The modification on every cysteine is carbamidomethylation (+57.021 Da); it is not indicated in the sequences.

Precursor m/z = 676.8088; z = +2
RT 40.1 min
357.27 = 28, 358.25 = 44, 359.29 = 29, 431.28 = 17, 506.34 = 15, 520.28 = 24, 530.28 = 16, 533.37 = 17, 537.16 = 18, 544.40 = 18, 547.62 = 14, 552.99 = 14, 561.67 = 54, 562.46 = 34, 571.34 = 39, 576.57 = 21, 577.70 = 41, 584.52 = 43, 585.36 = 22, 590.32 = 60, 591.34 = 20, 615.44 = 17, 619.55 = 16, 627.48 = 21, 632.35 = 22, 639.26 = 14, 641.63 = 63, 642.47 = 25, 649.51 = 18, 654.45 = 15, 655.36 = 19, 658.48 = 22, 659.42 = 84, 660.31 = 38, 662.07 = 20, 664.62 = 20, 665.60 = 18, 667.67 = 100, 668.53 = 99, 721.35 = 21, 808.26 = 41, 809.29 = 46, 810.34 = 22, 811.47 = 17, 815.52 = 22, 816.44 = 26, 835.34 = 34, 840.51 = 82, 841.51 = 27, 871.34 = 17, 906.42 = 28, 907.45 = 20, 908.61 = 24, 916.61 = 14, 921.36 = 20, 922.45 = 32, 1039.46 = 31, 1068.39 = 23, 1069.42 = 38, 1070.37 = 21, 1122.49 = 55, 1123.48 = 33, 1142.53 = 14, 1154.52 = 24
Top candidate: VMSEANMGGMLGR (prob. 99%)
Theoretical neutral mass: 1351.6047 Da
Error: -1.2 ppm
Cleavages seen: 7 of 12
Order not shown by the fragments: S3-E4, G9-R13
Explained peaks:
m/z 533.37: y5
m/z 590.32: y6
m/z 721.35: y7
m/z 835.34: y8
m/z 906.42: y9
m/z 1122.49: y11
m/z 561.67: y11++
m/z 627.48: y12++
m/z 632.35: b6
m/z 667.67: precursor-H2O++
m/z 591.34: y6 iso1
m/z 907.45: y9 iso1
m/z 1123.48: y11 iso1

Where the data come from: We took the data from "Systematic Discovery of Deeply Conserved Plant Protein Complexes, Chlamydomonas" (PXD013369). Sample organism: Chlamydomonas reinhardtii. Recorded for this sample: run type: fraction series; material: whole cells; fraction: 50. Digest: trypsin. Fragmentation was done with CID. Fragment m/z values are accurate only to about 0.5.